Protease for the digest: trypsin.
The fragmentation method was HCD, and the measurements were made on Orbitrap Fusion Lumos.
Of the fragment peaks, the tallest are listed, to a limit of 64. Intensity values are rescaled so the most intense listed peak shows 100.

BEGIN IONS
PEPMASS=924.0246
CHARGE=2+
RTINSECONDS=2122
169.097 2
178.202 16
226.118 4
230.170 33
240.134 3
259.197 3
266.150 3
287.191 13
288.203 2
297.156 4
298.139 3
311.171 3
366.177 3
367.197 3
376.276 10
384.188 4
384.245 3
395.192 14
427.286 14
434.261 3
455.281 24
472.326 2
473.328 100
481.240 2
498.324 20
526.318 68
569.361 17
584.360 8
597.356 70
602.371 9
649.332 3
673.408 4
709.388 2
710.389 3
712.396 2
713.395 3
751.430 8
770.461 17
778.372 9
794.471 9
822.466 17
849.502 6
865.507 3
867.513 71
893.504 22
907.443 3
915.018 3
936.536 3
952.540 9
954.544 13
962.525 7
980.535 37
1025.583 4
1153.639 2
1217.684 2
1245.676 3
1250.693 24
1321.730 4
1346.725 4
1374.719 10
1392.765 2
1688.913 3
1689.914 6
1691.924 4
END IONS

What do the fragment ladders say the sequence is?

The precursor, m/z 924.0246 with charge state 2+, has neutral mass 1846.035 Da.

Here is the y series, read from the C-terminus and starting from water plus a proton (19.018):
y1 376.276: +357.258 = K(+229.16)
y2 473.328: +97.052 = P
y3 602.371: +129.043 = E
y4 673.408: +71.037 = A
y5 770.461: +97.053 = P
y6 867.513: +97.052 = P
y7 954.544: +87.031 = S
y8 1025.583: +71.039 = A
y 1153.639: +128.056 = maybe Q, or A + G; order not shown
y 1250.693: +97.054 = P
y 1321.730: +71.037 = A
y 1392.765: +71.035 = A
Beyond the last y ion, up to the whole peptide (MH+): 454.28 = maybe P + Q, after taking off the terminal +229.16; order not shown

b series, read from the N-terminus, beginning at a proton (1.007):
b1 287.191: +286.184 = G with the terminal +229.16
b2 384.245: +97.054 = P
b3 455.281: +71.036 = A
b4 526.318: +71.037 = A
b5 597.356: +71.038 = A
b7 751.430: +154.074 = maybe G + P; order not shown
b8 822.466: +71.036 = A
b9 893.504: +71.038 = A
b10 980.535: +87.031 = S
b 1245.676: +265.141 = a stretch of undetermined residues
b 1374.719: +129.043 = E
From the end of the b ladder to the whole peptide (MH+, less water): 454.31 = maybe K(+229.16) + P; order not shown

Given the precursor mass, the b ion at 751.430 and the y ion at 1153.639 break bonds that are 57.02 apart: G

Match: (+229.16)-GPAAAPGAASPPAEPK(+229.16), calculated mass 1846.035 Da.

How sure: firm, 99%
Interpreted peaks: 169.097 int(PA) | 226.118 int(APG) | 230.170 tag ion | 240.134 int(PAA) | 259.197 a1+ | 266.150 int(PPA) | 287.191 b1+ | 297.156 int(AAPG) | 298.139 int(PAE) | 311.171 int(PAAA) | 376.276 y1+ | 384.188 int(PGAAS) | 384.245 b2+ | 395.192 int(PPAE) | 427.286 a3+ | 455.281 b3+ | 473.328 y2+ | 481.240 int(PGAASP) | 498.324 a4+ | 526.318 b4+ | 569.361 a5+ | 584.360 y3-H2O+ | 597.356 b5+ | 602.371 y3+ | 673.408 y4+ | 751.430 b7+ | 770.461 y5+ | 794.471 a8+ | 822.466 b8+ | 849.502 y6-H2O+ | 865.507 a9+ | 867.513 y6+ | 893.504 b9+ | 915.018 precursor-H2O++ | 936.536 y7-H2O+ | 952.540 a10+ | 954.544 y7+ | 962.525 b10-H2O+ | 980.535 b10+ | 1025.583 y8+ | 1153.639 y10+ | 1217.684 a13+ | 1245.676 b13+ | 1250.693 y11+ | 1321.730 y12+ | 1346.725 a14+ | 1374.719 b14+ | 1392.765 y13+